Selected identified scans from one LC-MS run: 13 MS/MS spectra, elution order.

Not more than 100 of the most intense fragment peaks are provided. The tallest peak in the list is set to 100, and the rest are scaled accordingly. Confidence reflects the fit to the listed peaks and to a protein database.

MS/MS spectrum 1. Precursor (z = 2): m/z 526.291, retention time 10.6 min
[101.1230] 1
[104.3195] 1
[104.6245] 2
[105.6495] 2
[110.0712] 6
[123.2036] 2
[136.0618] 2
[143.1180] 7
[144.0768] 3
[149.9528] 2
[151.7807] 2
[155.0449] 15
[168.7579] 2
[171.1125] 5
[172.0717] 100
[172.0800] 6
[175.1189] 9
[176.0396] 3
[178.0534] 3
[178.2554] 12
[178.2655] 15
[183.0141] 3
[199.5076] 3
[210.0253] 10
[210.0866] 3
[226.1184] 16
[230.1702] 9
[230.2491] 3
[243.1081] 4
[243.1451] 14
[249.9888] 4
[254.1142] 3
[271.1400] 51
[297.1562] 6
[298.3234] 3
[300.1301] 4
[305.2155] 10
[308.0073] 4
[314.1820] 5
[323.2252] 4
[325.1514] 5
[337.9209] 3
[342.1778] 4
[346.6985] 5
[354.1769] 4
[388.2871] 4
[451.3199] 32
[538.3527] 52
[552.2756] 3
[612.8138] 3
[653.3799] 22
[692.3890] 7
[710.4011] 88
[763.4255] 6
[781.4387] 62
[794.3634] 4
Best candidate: GNVAGDSK(tmtpro)
Estimated probability: 0.99
Peak annotations: 143.1180 internal-VA-CO, 144.0768 a2, 155.0449 b2-NH3, 171.1125 internal-VA, 172.0717 b2, 243.1451 a3, 254.1142 b3-NH3, 271.1400 b3, 305.2155 cleaved tag, 314.1820 a4, 325.1514 b4-NH3, 342.1778 b4, 346.6985 y4-H2O++, 451.3199 y1, 538.3527 y2, 653.3799 y3, 692.3890 y4-H2O, 710.4011 y4, 763.4255 y5-H2O, 781.4387 y5

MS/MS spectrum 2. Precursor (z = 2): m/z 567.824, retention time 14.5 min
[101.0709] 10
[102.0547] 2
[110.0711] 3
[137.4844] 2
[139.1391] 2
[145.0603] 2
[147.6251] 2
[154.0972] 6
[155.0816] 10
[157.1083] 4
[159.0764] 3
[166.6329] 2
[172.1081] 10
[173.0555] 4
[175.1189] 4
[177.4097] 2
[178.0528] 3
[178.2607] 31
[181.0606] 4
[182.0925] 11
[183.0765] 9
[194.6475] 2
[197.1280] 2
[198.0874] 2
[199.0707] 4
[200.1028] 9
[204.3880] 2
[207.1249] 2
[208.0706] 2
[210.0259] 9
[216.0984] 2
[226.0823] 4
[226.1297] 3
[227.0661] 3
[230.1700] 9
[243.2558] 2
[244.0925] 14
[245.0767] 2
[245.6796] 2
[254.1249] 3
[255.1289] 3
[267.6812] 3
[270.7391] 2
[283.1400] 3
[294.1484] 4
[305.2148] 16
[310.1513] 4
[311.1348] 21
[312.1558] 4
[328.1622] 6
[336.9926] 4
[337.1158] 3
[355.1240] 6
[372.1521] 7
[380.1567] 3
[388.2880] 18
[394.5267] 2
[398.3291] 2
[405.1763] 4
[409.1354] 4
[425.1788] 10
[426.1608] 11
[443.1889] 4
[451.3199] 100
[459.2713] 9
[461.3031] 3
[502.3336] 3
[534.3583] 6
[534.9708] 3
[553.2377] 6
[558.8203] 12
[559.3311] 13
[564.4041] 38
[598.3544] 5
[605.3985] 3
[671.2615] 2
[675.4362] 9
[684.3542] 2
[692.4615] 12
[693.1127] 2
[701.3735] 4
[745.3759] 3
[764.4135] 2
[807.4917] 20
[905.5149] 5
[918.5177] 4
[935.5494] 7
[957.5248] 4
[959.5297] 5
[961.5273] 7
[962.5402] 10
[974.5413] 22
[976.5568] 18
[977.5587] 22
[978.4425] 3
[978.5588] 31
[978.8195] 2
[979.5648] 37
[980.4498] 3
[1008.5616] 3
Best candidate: QAQDQIK(tmtpro)
Estimated probability: 0.99
Peak annotations: 101.0709 a1, 172.1081 a2, 182.0925 b2-H2O, 183.0765 b2-NH3, 200.1028 b2, 216.0984 internal-QD-CO, 244.0925 internal-QD, 305.2148 cleaved tag, 310.1513 b3-H2O, 311.1348 b3-NH3, 328.1622 b3, 372.1521 internal-QDQ, 425.1788 b4-H2O, 426.1608 b4-NH3, 443.1889 b4, 451.3199 y1, 459.2713 y5-H2O++, 553.2377 b5-H2O, 558.8203 precursor-H2O++, 564.4041 y2, 675.4362 y3-NH3, 692.4615 y3, 807.4917 y4, 918.5177 y5-NH3, 935.5494 y5

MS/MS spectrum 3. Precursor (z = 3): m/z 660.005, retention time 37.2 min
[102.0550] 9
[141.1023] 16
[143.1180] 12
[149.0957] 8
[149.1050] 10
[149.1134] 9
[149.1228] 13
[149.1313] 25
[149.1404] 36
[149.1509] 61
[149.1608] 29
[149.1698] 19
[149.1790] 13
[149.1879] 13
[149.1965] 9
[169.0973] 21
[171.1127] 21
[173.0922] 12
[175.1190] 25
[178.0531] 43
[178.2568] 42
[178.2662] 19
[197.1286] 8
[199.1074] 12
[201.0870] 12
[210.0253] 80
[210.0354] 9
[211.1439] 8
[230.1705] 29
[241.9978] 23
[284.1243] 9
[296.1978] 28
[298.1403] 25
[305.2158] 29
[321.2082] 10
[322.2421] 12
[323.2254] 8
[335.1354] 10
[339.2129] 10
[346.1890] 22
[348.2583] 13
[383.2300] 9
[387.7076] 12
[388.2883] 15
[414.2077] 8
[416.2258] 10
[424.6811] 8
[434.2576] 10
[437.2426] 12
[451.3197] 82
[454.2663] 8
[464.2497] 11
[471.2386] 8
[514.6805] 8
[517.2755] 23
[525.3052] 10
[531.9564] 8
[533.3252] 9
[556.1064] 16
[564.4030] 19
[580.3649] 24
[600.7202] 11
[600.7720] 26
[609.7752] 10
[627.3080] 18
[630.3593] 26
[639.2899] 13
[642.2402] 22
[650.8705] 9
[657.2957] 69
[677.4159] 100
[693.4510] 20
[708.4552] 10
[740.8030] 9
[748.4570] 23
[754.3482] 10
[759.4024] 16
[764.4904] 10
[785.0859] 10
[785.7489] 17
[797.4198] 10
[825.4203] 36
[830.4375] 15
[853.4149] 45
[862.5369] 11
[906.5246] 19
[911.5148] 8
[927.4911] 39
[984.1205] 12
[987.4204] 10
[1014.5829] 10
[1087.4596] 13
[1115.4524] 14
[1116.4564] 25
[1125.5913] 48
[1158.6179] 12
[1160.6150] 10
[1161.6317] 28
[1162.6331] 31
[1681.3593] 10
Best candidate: RAGEQDPVPTPAELTSPGR
Estimated probability: 0.99
Peak annotations: 102.0550 immonium E, 175.1190 y1, 298.1403 internal-PAE, 414.2077 b4, 416.2258 y4, 464.2497 y9++, 517.2755 y5, 630.3593 y6, 639.2899 b6-H2O, 657.2957 b6, 754.3482 b7, 759.4024 y7, 825.4203 a8, 830.4375 y8, 853.4149 b8, 927.4911 y9, 1125.5913 y11

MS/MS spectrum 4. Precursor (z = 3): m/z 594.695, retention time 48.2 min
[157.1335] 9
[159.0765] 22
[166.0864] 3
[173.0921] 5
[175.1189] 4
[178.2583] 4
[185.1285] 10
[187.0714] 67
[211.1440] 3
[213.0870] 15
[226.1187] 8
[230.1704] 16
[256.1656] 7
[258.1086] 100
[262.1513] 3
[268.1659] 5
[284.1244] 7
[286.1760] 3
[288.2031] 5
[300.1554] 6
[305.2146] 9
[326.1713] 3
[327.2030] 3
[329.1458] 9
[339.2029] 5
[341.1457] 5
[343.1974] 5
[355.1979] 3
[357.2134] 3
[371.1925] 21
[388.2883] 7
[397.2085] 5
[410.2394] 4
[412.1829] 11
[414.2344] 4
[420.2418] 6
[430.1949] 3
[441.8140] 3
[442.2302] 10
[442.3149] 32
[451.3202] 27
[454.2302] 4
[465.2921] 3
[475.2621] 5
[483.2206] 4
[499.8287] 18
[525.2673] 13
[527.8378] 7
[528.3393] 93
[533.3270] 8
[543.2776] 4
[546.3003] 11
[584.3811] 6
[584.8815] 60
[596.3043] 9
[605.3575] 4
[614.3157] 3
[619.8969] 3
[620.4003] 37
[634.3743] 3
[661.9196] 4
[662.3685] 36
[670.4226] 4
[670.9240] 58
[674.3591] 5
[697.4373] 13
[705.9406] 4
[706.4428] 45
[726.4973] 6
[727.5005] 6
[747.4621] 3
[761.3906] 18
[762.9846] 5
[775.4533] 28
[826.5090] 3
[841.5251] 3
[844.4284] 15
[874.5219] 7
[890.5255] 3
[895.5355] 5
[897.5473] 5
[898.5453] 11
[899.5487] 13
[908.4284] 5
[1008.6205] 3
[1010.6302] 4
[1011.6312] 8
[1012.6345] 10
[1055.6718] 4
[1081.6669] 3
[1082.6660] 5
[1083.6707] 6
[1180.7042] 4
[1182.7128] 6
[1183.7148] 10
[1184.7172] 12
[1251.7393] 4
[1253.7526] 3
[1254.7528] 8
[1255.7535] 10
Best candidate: DAALATALGDK(tmtpro)K(tmtpro)
Estimated probability: 0.99
Peak annotations: 157.1335 internal-AL-CO, 159.0765 a2, 173.0921 internal-AT, 185.1285 internal-AL, 187.0714 b2, 256.1656 internal-AAL, 258.1086 b3, 268.1659 internal-LAT-H2O, 286.1760 internal-LAT, 305.2146 cleaved tag, 327.2030 internal-AALA, 343.1974 a4, 357.2134 internal-ALAT, 371.1925 b4, 414.2344 a5, 442.2302 b5, 442.3149 y2++, 451.3202 y1, 499.8287 y3++, 525.2673 b6-H2O, 528.3393 y4++, 543.2776 b6, 584.8815 y5++, 596.3043 b7-H2O, 605.3575 internal-GDK(tmtpro), 614.3157 b7, 620.4003 y6++, 661.9196 y7-H2O++, 670.9240 y7++, 697.4373 y8-H2O++, 706.4428 y8++, 762.9846 y9++, 1055.6718 y4

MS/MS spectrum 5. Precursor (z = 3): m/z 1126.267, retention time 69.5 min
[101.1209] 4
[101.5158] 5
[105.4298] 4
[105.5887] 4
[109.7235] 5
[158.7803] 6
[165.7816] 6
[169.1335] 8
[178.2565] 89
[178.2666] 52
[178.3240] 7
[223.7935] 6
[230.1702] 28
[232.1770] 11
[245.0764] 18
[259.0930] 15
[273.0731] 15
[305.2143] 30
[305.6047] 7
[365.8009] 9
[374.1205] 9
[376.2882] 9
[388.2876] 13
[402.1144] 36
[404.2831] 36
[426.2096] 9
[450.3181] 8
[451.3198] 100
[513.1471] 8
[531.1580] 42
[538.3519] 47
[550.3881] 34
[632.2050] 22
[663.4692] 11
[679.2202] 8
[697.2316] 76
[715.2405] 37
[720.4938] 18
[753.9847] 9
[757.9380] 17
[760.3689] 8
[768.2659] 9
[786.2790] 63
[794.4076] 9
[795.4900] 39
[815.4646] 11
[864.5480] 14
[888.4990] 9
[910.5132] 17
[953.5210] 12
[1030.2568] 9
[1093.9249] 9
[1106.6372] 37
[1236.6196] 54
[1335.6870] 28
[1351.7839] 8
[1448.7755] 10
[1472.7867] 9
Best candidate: (tmtpro)-VYTVEK(tmtpro)ADNFEYSDPVDGSISK(tmtpro) selected as M+1
Estimated probability: 0.90
Peak annotations: 305.2143 cleaved tag, 376.2882 a1, 404.2831 b1, 451.3198 y1, 538.3519 y2, 757.9380 b8++, 795.4900 y5, 888.4990 b10++, 910.5132 y6, 1106.6372 y8

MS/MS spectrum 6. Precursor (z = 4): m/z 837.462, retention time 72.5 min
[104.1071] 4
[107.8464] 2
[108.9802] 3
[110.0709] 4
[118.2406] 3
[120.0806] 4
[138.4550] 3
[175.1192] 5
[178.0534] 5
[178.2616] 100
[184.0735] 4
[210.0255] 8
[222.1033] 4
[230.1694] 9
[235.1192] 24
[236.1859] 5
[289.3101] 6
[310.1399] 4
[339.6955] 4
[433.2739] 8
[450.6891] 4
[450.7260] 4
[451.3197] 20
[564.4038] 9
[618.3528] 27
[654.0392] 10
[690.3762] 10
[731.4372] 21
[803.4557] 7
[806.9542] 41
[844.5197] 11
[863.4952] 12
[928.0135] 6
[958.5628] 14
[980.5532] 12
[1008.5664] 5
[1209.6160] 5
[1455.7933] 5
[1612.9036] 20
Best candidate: (tmtpro)-QGQIINPSEDPHLPQEEVLK(tmtpro)FYR selected as M+1
Estimated probability: 0.90
Peak annotations: 110.0709 immonium H, 120.0806 immonium F, 175.1192 y1, 235.1192 internal-PH, 433.2739 b1, 618.3528 b3, 654.0392 y13+++, 731.4372 b4, 806.9542 y10++, 844.5197 b5, 863.4952 y11++, 958.5628 b6, 980.5532 y13++, 1612.9036 y10

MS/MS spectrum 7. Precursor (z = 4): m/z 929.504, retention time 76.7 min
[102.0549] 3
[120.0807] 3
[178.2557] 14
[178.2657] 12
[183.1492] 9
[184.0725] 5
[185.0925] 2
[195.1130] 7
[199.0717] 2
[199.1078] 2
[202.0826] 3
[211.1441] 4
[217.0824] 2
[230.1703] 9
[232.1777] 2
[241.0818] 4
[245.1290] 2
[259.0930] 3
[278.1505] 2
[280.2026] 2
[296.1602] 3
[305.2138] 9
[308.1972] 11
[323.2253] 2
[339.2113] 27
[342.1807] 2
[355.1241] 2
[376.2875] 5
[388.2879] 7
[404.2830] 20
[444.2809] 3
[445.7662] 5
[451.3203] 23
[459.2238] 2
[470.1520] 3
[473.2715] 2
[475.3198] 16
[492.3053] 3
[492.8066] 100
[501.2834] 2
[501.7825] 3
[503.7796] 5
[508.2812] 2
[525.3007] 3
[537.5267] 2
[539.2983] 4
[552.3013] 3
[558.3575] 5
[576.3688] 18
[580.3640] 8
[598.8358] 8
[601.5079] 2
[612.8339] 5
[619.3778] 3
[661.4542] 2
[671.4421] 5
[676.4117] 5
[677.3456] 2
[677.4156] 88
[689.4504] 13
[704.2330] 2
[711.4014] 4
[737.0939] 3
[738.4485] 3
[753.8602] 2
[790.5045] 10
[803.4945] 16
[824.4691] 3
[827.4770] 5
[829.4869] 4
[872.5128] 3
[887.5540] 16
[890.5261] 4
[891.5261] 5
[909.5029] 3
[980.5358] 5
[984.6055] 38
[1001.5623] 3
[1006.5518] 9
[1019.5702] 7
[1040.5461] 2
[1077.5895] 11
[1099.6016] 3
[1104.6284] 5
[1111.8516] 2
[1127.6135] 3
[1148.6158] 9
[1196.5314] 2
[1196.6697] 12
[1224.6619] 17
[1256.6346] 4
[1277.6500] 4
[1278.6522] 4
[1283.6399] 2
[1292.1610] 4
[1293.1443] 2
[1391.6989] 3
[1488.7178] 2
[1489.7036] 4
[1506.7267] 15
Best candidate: (tmtpro)-VATLNSEEENDPPTYK(tmtpro)DAFPPLPEK(tmtpro) selected as M+1
Estimated probability: 0.99
Peak annotations: 102.0549 immonium E, 120.0807 immonium F, 183.1492 internal-PL-CO, 184.0725 internal-NS-H2O, 195.1130 internal-PP, 199.0717 internal-SE-H2O, 199.1078 internal-PT, 202.0826 internal-NS, 211.1441 internal-PL, 217.0824 internal-SE, 241.0818 internal-EE-H2O, 245.1290 internal-FP, 259.0930 internal-EE, 278.1505 internal-PPT-H2O, 296.1602 internal-PPT, 305.2138 cleaved tag, 308.1972 internal-PPL, 339.2113 y3++, 342.1807 internal-FPP, 376.2875 a1, 404.2830 b1, 444.2809 y5++, 451.3203 y1, 459.2238 internal-PPTY, 475.3198 b2, 492.8066 y6++, 558.3575 b3-H2O, 576.3688 b3, 580.3640 y2, 619.3778 internal-K(tmtpro)DA, 661.4542 a4, 671.4421 b4-H2O, 677.4156 y3, 689.4504 b4, 711.4014 internal-YK(tmtpro)D, 790.5045 y4, 803.4945 b5, 872.5128 b6-H2O, 887.5540 y5, 890.5261 b6, 891.5261 internal-PPTYK(tmtpro), 909.5029 internal-PTYK(tmtpro)D, 980.5358 internal-PTYK(tmtpro)DA, 984.6055 y6, 1001.5623 b7-H2O, 1006.5518 internal-PPTYK(tmtpro)D, 1019.5702 b7, 1104.6284 y14++, 1148.6158 b8, 1256.6346 b17++, 1277.6500 b9, 1278.6522 b9 13C, 1283.6399 b18-NH3++, 1292.1610 b18++, 1391.6989 b10, 1488.7178 b11-H2O, 1489.7036 b11-NH3, 1506.7267 b11

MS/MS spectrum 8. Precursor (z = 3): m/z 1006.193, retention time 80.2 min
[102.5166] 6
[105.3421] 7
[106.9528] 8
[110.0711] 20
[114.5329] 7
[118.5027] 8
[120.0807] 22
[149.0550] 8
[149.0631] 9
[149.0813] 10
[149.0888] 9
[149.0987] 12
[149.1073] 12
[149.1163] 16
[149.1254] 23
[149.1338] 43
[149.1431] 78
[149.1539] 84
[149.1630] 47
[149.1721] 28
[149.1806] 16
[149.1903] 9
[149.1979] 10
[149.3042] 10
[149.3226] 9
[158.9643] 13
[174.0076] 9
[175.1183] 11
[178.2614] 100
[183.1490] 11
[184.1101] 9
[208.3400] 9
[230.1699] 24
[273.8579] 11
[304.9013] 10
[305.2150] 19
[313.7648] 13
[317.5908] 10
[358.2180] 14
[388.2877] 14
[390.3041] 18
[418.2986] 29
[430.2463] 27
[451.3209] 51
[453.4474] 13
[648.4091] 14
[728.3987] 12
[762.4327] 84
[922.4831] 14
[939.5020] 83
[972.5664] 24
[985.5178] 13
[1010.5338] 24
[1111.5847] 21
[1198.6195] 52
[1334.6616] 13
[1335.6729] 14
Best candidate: (tmtpro)-ITGADPIFIDADFHSTAPGGPIGGQTR selected as M+1
Estimated probability: 0.90
Peak annotations: 110.0711 immonium H, 120.0807 immonium F, 175.1183 y1, 305.2150 cleaved tag, 390.3041 a1, 418.2986 b1, 728.3987 y7, 762.4327 b5, 922.4831 y10-NH3, 939.5020 y10, 972.5664 b7, 1010.5338 y11, 1111.5847 y12, 1198.6195 y13, 1335.6729 y14

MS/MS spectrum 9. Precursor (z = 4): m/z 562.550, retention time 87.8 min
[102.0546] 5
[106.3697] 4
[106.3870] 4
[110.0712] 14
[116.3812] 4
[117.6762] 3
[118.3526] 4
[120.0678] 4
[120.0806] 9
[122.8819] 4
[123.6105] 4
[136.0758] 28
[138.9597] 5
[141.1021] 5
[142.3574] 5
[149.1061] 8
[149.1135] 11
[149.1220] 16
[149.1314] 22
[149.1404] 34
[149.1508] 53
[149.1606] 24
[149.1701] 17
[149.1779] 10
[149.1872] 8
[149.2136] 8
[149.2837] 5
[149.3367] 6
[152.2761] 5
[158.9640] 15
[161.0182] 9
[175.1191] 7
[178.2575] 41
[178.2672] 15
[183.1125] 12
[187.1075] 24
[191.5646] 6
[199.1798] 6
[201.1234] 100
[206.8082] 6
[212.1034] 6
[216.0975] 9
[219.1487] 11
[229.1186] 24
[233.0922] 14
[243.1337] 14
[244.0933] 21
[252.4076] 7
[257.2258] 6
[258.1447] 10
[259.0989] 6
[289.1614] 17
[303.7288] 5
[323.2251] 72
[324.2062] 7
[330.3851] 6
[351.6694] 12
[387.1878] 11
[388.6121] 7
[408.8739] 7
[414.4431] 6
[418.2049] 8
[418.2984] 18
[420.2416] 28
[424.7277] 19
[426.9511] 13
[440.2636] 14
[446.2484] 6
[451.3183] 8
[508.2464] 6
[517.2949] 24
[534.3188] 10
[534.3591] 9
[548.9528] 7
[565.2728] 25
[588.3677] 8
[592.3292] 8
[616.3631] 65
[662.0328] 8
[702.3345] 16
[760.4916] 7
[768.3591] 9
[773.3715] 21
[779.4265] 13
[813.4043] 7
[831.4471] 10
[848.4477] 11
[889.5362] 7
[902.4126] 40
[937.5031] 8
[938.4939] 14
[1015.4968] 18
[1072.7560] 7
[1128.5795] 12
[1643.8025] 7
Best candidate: (tmtpro)-DLNELQTLIEAHFENR selected as M+1
Estimated probability: 0.98
Peak annotations: 102.0546 immonium E, 110.0712 immonium H, 120.0806 immonium F, 175.1191 y1, 289.1614 y2, 351.6694 y5++, 387.1878 y6++, 418.2049 y3, 420.2416 b1, 508.2464 y8++, 565.2728 y4, 702.3345 y5, 773.3715 y6, 902.4126 y7, 1015.4968 y8, 1128.5795 y9

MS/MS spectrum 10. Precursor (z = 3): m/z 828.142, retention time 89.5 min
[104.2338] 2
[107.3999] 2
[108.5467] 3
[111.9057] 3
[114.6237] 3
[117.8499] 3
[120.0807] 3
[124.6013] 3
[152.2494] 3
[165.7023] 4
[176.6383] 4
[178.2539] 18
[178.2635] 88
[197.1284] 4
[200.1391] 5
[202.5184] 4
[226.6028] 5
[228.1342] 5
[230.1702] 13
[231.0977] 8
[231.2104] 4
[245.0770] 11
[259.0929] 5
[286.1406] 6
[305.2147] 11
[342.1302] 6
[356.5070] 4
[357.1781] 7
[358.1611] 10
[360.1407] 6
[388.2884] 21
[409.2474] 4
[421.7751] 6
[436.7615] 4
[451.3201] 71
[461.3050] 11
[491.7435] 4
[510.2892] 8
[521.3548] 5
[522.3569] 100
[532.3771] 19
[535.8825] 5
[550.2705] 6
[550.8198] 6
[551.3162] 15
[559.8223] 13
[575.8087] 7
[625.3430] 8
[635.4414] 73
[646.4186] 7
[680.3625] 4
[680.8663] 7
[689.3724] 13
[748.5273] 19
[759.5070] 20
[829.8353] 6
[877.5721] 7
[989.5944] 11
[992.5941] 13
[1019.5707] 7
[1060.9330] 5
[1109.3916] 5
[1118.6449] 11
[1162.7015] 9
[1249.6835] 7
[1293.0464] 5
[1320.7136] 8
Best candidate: VK(tmtpro)NLTEEMAGLDEIIAK(tmtpro)
Estimated probability: 0.99
Peak annotations: 200.1391 internal-NL-CO, 228.1342 internal-NL, 231.0977 internal-TE, 245.0770 internal-DE, 259.0929 internal-EE, 286.1406 internal-GLD, 305.2147 cleaved tag, 342.1302 internal-TEE-H2O, 357.1781 internal-AGLD, 358.1611 internal-LDE, 360.1407 internal-TEE, 421.7751 b5-H2O++, 451.3201 y1, 522.3569 y2, 532.3771 b2, 550.8198 b7-H2O++, 559.8223 b7++, 625.3430 b8++, 635.4414 y3, 646.4186 b3, 680.3625 b10-H2O++, 689.3724 b10++, 748.5273 y4, 759.5070 b4, 877.5721 y5, 989.5944 b6, 992.5941 y6, 1118.6449 b7, 1162.7015 y8, 1249.6835 b8, 1320.7136 b9

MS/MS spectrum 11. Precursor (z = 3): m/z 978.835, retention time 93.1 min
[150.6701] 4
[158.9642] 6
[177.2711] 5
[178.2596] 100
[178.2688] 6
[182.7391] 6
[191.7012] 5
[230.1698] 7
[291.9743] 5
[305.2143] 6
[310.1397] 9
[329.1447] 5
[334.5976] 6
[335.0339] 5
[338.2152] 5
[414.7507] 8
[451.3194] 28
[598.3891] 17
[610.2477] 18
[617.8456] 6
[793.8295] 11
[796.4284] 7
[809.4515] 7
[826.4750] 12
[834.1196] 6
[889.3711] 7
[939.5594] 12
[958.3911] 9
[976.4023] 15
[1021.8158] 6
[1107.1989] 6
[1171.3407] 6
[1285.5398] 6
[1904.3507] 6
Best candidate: IYSHDGTDSPPDANDVVVILNNFK(tmtpro)
Estimated probability: 0.90
Peak annotations: 305.2143 cleaved tag, 310.1397 internal-PPD, 329.1447 internal-NDV, 451.3194 y1, 598.3891 y2, 610.2477 internal-PPDAND, 809.4515 y4-NH3, 826.4750 y4, 889.3711 b8, 939.5594 y5, 958.3911 b9-H2O, 976.4023 b9, 1285.5398 b12

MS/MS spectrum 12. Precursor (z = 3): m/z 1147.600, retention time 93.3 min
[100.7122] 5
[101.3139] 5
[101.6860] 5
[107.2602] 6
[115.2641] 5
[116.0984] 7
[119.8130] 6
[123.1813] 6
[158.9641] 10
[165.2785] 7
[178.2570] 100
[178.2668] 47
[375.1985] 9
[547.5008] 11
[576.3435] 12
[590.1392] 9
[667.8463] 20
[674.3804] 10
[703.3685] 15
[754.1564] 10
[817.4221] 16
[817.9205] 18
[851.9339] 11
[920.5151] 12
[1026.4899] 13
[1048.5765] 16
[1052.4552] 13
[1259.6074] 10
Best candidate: (tmtpro)-RDPLASTSSDALDSLQNSGTAQVFSLVAER selected as M+1
Estimated probability: 0.90
Peak annotations: 375.1985 y3, 576.3435 b2, 667.8463 b10++, 674.3804 y6, 703.3685 b11++, 817.4221 b13++, 817.9205 b13++ 13C, 851.9339 b14-H2O++, 920.5151 y8, 1048.5765 y9

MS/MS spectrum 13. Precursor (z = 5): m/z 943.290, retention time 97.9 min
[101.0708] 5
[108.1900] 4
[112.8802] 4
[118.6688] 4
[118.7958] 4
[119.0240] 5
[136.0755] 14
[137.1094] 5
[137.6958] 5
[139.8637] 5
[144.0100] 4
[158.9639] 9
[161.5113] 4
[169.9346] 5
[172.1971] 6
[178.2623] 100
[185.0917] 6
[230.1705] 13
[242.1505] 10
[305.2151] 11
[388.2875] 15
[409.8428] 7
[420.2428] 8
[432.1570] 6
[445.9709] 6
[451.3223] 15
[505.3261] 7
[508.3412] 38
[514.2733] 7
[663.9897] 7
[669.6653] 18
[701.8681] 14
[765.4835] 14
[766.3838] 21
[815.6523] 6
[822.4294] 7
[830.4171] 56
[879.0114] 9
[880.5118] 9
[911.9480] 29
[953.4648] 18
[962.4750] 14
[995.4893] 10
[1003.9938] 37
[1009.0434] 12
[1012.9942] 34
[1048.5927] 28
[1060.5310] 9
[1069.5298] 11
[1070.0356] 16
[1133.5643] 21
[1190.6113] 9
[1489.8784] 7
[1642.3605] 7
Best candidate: (tmtpro)-DLNLERDNQEQYTTIQIANMMEEK(tmtpro)FPADSGLGK(tmtpro) selected as M+1
Estimated probability: 0.90
Other candidates: (tmtpro)-DLNLERDNQEQYTTIQIAN(deam)MMEEK(tmtpro)FPADSGLGK(tmtpro) (0.10)
Peak annotations, taking the likeliest candidate: 101.0708 immonium Q, 136.0755 immonium Y, 242.1505 internal-IQ, 305.2151 cleaved tag, 420.2428 b1, 451.3223 y1, 505.3261 a2, 508.3412 y2, 701.8681 b9++, 765.4835 y5, 766.3838 b10++, 822.4294 internal-MEEK(tmtpro), 830.4171 b11++, 879.0114 y11++, 880.5118 y6, 911.9480 b12++, 953.4648 b13-H2O++, 962.4750 b13++, 1003.9938 b14-H2O++, 1009.0434 y13++, 1012.9942 b14++, 1048.5927 y8, 1060.5310 b15-H2O++, 1069.5298 b15++, 1070.0356 b15++ 13C, 1133.5643 b16++

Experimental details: The sample was obtained from Mus musculus. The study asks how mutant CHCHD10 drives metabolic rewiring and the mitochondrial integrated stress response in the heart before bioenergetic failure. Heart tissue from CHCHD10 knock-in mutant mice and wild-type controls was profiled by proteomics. Conditions of this sample: material: heart. Enzymatic digestion was performed using trypsin. Instrument used: Orbitrap Fusion Lumos. Fragmentation used: HCD.